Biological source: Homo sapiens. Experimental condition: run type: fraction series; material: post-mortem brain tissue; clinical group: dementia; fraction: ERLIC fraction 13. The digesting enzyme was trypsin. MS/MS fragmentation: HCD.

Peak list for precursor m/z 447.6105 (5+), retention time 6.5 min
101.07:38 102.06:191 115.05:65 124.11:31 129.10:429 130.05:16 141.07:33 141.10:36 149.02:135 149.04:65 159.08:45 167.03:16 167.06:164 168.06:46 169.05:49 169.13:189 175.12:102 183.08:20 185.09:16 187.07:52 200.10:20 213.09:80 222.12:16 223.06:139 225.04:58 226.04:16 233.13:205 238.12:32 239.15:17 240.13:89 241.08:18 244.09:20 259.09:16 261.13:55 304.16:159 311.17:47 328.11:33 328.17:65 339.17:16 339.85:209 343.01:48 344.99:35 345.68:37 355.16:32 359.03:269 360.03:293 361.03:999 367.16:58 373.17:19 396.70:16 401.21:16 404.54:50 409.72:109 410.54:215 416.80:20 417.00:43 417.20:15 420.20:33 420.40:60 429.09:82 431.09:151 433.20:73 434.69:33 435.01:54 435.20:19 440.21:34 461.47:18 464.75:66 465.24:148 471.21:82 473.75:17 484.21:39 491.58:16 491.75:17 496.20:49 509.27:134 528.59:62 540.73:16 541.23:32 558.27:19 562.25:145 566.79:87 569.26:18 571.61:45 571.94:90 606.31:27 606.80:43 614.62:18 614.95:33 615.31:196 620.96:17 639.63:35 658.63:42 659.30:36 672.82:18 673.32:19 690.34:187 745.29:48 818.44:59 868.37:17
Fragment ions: 101.07 Imm-Q | 102.06 Imm-E | 175.12 y1 | 233.13 a2 | 244.09 internal GGE | 261.13 b2 | 304.16 y2 | 311.17 b4-CH4SO | 328.11 internal DPD | 339.85 y8+++ | 345.68 y5++ | 355.16 internal EKD-H2O | 373.17 internal EKD | 401.21 y6-NH3++ | 409.72 y6++ | 410.54 y10+++ | 433.20 y3 | 440.21 b5-CH4SO | 464.75 y7-H2O++ | 465.24 y7-NH3++ | 473.75 y7++ | 491.58 y12+++ | 509.27 y8++ | 562.25 y4 | 566.79 y9++ | 569.26 b6-CH4SO | 606.31 y10-H2O++ | 606.80 y10-NH3++ | 615.31 y10++ | 639.63 y16+++ | 658.63 y17+++ | 672.82 y11++ | 673.32 y5-NH3 | 690.34 y5 | 818.44 y6
Matches:
#1 M[Oxidation]LGGEEEKDPDAQKKEEER 99%
Precursor mass error: -0.3 ppm
Intensity explained: 37%
Protein: Complexin-2 (CPLX2, Q6PUV4)
Order not shown by the fragments: M1-L2, G4-E7